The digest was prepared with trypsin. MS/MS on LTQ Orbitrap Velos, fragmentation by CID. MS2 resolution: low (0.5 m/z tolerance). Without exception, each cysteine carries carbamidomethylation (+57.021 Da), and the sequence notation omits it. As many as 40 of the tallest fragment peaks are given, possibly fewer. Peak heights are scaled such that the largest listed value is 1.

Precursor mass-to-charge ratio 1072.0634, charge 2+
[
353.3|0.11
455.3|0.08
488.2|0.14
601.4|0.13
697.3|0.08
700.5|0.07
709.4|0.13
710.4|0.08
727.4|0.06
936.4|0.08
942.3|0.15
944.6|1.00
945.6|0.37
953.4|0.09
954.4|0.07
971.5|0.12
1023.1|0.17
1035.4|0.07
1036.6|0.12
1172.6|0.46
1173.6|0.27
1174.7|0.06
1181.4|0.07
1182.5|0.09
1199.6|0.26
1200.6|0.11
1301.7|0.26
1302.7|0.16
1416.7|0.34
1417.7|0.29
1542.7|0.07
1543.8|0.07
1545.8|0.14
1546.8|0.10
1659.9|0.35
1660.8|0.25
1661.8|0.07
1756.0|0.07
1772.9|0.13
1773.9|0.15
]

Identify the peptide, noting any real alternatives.
#1 ELQINEDEVEPFVIEVLK [high, 99%]

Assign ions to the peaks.
944.6 is y8; 1172.6 is y10; 945.6 is y8 M+1; 1659.9 is y14; 1416.7 is y12; 1417.7 is y12 M+1; 1173.6 is y10 M+1; 1301.7 is y11; 1199.6 is b10; 1660.8 is y14 M+1; 1302.7 is y11 M+1; 1773.9 is y15 M+1; 1545.8 is y13; 488.2 is y4; 601.4 is y5; 1772.9 is y15; 709.4 is b6-H2O; 971.5 is b8; 1200.6 is b10 M+1; 353.3 is b3-H2O; 1546.8 is y13 M+1; 953.4 is b8-H2O; 1182.5 is b10-NH3; 1542.7 is b13; 1543.8 is b13 M+1; 1756.0 is y15-NH3; 700.5 is y6; 727.4 is b6

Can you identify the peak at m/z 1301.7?
The peak at m/z 1301.7 is y11: the last 11 residues (EVEPFVIEVLK), charge 1+.

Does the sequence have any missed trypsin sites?
No missed sites.

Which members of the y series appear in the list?
y4, y5, y6, y8, y10, y11, y12, y13, y14 and y15.